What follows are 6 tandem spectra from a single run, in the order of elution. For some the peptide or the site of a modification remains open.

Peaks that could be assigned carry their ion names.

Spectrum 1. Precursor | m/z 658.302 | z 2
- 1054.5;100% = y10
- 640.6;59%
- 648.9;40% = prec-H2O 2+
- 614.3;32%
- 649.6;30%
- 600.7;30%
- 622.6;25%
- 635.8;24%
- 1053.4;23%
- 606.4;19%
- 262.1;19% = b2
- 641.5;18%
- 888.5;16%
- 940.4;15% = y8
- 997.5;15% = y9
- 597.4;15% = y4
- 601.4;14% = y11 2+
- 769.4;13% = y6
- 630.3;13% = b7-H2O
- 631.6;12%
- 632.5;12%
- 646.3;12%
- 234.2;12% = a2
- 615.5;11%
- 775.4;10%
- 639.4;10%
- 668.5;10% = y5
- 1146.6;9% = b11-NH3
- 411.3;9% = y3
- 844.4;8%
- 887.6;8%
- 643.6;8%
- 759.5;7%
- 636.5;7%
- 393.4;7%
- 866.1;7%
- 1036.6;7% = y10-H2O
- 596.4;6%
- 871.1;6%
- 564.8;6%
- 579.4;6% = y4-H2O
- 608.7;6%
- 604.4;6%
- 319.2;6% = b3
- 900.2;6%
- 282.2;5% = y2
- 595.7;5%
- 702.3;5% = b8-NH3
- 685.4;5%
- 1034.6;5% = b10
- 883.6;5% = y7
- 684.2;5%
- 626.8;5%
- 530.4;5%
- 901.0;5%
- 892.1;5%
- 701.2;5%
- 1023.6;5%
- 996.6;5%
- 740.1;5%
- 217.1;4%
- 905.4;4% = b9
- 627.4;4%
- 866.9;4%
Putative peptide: NFGGGNTAWEEK[Label:13C(6)]
Certainty: very high, 99%
Modified residues: a heavy SILAC label on K12; Elemental formula: C51[13C]6H80N16O20; Calculated monoisotopic mass: 1314.5936 Da; Matched intensity: 40%; Source protein: Protein disulfide isomerase Creld2 (Creld2, Q9CYA0); Species: Mus musculus

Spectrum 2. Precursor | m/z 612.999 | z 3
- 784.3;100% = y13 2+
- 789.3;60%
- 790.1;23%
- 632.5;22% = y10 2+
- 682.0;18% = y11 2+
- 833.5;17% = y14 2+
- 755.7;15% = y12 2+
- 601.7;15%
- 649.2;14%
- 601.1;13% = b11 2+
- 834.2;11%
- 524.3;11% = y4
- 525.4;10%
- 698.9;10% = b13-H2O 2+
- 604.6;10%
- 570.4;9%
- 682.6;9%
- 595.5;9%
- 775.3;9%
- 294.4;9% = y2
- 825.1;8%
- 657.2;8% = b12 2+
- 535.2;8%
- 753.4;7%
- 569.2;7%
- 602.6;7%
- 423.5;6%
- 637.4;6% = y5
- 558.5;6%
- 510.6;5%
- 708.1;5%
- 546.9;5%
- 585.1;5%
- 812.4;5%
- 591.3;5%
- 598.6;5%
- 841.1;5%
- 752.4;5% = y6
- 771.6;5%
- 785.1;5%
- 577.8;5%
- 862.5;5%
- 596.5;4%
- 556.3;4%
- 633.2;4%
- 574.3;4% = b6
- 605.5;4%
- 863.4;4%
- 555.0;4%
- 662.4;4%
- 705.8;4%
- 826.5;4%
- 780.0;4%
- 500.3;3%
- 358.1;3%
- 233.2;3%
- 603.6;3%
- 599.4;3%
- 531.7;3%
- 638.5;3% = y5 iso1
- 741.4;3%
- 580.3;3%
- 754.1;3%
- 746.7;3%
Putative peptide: GNVGFVFTK[Label:13C(6)]EDLTEIR[Label:13C(6)]
Certainty: very high, 99%
Modified residues: a heavy SILAC label on K9 and a heavy SILAC label on R16; Elemental formula: C70[13C]12H129N21O26; Calculated monoisotopic mass: 1835.9820 Da; Matched intensity: 40%; Source protein: Large ribosomal subunit protein uL10 (Rplp0, P14869); Species: Mus musculus

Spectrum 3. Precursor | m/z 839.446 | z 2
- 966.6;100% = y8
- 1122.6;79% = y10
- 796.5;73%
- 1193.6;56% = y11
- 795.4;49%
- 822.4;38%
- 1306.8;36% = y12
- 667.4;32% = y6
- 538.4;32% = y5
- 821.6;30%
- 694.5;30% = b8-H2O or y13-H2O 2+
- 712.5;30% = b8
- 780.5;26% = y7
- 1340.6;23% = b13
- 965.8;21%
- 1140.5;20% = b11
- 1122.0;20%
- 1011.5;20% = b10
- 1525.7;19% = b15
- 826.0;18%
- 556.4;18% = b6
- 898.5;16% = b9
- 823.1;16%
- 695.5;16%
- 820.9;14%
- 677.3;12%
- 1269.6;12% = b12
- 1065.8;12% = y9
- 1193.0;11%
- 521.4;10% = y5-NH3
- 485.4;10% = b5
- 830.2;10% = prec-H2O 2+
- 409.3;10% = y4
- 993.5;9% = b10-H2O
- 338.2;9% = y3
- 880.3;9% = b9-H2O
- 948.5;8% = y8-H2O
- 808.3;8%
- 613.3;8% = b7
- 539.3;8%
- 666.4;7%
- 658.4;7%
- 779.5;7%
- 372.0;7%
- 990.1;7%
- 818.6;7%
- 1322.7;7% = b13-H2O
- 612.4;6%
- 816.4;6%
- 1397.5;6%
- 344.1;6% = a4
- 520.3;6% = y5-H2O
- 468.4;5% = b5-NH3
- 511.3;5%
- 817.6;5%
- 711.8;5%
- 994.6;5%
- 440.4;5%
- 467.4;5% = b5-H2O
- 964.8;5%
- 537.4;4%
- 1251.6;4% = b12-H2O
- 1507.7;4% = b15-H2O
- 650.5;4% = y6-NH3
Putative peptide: GTNVIAGVWLEEAGQK[Label:13C(6)]
Certainty: very high, 99%
Modified residues: a heavy SILAC label on K16; Elemental formula: C68[13C]6H118N20O24; Calculated monoisotopic mass: 1676.8829 Da; Matched intensity: 62%; Source protein: Plectin (Plec, Q9QXS1); Species: Mus musculus

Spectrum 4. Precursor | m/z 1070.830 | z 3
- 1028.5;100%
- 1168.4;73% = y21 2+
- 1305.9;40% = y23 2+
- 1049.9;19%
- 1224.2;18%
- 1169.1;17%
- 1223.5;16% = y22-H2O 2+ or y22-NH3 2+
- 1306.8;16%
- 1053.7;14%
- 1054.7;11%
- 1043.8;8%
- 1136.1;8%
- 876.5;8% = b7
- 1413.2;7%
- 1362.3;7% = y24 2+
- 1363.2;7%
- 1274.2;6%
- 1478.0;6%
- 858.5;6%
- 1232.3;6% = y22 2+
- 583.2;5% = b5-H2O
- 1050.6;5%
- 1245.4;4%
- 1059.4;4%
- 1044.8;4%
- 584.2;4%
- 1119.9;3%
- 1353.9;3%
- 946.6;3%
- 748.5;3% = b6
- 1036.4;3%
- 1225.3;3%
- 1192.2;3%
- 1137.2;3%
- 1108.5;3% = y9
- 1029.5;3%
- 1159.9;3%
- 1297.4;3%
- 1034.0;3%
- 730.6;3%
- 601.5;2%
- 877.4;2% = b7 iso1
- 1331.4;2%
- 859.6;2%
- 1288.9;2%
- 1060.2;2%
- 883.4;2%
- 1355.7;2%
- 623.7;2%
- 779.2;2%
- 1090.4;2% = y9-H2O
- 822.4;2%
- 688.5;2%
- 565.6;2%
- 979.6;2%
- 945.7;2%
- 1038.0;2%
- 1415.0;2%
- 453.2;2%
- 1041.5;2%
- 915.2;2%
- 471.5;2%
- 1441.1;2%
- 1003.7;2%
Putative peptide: C[Carbamidomethyl]PETLFQPSFIGMESAGIHETTYNSIM[Oxidation]K[Label:13C(6)]
Certainty: moderate, 80%
Other contenders: C[Carbamidomethyl]PETLFQPSFIGM[Oxidation]ESAGIHETTYNSIMK[Label:13C(6)] (very low, 5%)

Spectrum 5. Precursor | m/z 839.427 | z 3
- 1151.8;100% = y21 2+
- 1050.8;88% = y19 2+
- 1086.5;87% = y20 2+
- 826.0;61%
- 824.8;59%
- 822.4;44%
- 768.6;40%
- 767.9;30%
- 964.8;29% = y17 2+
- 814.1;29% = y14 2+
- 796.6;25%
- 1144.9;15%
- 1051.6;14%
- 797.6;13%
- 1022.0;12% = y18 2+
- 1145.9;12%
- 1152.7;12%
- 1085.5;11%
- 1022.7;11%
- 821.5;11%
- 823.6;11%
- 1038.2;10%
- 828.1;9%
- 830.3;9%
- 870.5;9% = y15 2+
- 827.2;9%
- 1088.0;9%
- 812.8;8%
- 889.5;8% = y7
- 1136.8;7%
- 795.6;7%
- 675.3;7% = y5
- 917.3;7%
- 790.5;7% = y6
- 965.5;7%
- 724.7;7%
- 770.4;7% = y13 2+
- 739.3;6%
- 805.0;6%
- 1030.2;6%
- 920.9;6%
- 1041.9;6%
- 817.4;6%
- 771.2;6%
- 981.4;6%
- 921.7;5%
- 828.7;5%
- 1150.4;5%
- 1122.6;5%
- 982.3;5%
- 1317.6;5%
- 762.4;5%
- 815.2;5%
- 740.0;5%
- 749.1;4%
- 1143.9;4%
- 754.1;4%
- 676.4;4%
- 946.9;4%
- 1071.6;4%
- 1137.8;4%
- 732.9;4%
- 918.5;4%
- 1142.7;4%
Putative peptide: TLMAGDSTLSTVTHVIVDEVHER[Label:13C(6)]
Certainty: very high, 99%
Modified residues: a heavy SILAC label on R23; Elemental formula: C100[13C]6H176N30O38S; Calculated monoisotopic mass: 2515.2684 Da; Matched intensity: 39%; Source protein: 3'-5' RNA helicase YTHDC2 (Ythdc2, B2RR83); Species: Mus musculus

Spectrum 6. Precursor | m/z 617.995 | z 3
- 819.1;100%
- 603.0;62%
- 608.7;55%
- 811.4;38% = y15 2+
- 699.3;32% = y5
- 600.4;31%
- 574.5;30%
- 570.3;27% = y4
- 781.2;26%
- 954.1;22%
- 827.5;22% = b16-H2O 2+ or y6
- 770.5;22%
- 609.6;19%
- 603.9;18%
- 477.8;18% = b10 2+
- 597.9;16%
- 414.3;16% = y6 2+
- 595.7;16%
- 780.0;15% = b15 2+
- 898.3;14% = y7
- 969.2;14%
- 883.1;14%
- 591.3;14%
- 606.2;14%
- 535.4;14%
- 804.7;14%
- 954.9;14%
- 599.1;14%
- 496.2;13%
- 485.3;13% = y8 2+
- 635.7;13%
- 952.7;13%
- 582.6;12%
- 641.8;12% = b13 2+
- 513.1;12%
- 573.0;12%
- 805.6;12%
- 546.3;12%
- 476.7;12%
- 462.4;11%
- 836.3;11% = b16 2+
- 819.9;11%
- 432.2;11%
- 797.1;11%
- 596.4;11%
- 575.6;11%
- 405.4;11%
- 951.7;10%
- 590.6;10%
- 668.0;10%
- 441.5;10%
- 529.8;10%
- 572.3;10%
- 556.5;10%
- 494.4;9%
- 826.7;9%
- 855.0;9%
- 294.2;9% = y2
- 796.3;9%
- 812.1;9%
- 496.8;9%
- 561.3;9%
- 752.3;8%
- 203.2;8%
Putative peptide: MVGGIAQIIAAQEEM[Oxidation]LR[Label:13C(6)]
Certainty: very high, 99%
Modified residues: oxidation on M15 and a heavy SILAC label on R17; Elemental formula: C72[13C]6H136N22O25S2; Calculated monoisotopic mass: 1850.9690 Da; Matched intensity: 21%; Source protein: Talin-1 (Tln1, P26039); Species: Mus musculus

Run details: Taxonomy: Mus musculus. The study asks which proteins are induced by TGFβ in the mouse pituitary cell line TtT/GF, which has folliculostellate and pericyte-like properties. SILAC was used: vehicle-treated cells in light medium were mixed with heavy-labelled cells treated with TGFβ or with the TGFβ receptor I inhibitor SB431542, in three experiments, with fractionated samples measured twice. The peptides result from digestion with trypsin. What were the spectra measured on? LTQ Orbitrap. Fragments were measured at unit resolution, so match them within 0.5 m/z.